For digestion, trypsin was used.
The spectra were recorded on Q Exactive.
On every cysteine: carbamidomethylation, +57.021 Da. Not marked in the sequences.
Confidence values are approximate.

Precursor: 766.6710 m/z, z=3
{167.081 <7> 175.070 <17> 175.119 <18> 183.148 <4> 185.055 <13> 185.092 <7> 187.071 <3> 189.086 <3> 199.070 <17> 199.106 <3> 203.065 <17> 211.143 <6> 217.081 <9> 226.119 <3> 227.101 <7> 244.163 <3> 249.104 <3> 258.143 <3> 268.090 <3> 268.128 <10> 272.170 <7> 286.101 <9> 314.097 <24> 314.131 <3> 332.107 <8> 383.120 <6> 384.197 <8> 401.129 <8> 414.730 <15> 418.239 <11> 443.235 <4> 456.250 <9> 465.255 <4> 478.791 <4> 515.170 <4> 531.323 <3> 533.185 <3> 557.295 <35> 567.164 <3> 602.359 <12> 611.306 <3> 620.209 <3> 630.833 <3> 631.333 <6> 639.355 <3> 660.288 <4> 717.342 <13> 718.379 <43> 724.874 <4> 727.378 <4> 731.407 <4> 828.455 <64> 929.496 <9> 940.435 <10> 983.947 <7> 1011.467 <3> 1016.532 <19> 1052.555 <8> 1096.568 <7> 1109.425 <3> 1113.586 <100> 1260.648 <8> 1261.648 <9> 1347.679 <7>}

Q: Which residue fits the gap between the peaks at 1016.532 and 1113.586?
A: The residue mass of proline (P) is 97.053, which matches the gap of 97.054.

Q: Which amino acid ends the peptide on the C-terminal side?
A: Arginine (R)

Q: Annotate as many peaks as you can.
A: {"y(1)": 175.12, "y(3)": 418.24, "y(4)": 531.32, "y(5)": 602.36, "y(6)": 731.41, "y(7)": 828.46, "y(7)^2+": 414.73, "y(8)": 929.50, "y(8)^2+": 465.26, "y(9)": 1016.53, "y(10)": 1113.59, "y(10)^2+": 557.30, "y(11)": 1260.65, "y(11)^2+": 630.83, "y(12)": 1347.68, "y(13)^2+": 724.87, "y(17)^2+": 940.44, "y(18)^2+": 983.95, "b(2)": 203.07, "b(3)": 332.11, "b(6)": 620.21, "y(8)-H2O^2+": 456.25, "y(10)-NH3": 1096.57, "b(2)-H2O": 185.06, "b(3)-H2O": 314.10, "b(4)-H2O": 401.13, "a(2)": 175.07, "internal PS-H2O": 167.08, "internal PS": 185.09, "internal TS": 189.09, "internal SE-H2O": 199.07, "internal TP": 199.11, "internal SE": 217.08, "internal PE": 227.10, "y(11) M+1": 1261.65}

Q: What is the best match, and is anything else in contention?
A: DSESSNDDTSFPSTPEAIKDR - 99%

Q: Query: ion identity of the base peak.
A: The ion y(10) accounts for m/z 1113.586: the last 10 residues (PSTPEAIKDR), charge 1+.